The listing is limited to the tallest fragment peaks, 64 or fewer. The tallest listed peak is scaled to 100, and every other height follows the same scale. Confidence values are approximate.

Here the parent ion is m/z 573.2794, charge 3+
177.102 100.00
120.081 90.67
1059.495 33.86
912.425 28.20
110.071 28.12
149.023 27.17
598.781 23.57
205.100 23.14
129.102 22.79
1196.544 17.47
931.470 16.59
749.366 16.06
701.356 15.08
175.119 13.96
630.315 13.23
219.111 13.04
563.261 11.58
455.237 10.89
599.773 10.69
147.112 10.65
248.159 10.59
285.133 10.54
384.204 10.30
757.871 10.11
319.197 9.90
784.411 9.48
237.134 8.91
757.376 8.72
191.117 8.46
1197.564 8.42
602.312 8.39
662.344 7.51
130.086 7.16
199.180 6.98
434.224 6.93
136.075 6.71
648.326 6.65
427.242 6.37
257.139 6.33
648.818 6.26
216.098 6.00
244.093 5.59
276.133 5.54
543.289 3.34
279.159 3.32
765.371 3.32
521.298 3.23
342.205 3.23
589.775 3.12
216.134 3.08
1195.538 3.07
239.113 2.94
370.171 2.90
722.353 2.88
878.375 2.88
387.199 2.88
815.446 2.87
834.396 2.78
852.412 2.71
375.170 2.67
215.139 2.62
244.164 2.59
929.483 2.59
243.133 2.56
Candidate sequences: {"GFAFVHFYSVEDATK": "confident"}
PTMs: none
Chemical formula: C82H112N18O23
Calculated mass: 1716.8148 Da
Intensity explained: 72%
Cleavages seen: 13 of 14
Order not shown by the fragments: G1-F2
Assignments: 110.071 imm. H; 120.081 imm. F; 129.102 y1-H2O; 130.086 y1-NH3; 136.075 imm. Y; 147.112 y1; 177.102 a2; 191.117 int(FA-CO); 205.100 b2; 219.111 int(FA); 237.134 int(VH); 248.159 y2; 257.139 int(HF-CO); 276.133 b3; 285.133 int(HF); 319.197 y3; 384.204 int(FVH); 434.224 y4; 455.237 int(AFVH); 563.261 y5; 589.775 y10-H2O++; 598.781 y10++; 648.326 y11++; 662.344 y6; 749.366 y7; 757.376 y13++; 757.871 y13++ 13C; 912.425 y8; 1059.495 y9; 1196.544 y10

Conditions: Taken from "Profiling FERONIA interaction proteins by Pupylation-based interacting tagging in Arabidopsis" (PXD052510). The sample material stems from Arabidopsis thaliana. Sample conditions: strain: Col-0; extract: anti-FLAG immunoprecipitation of pupylated proteins. Enzyme used for proteolysis: trypsin. The instrument in this experiment was Orbitrap Fusion Lumos; ions were fragmented by HCD.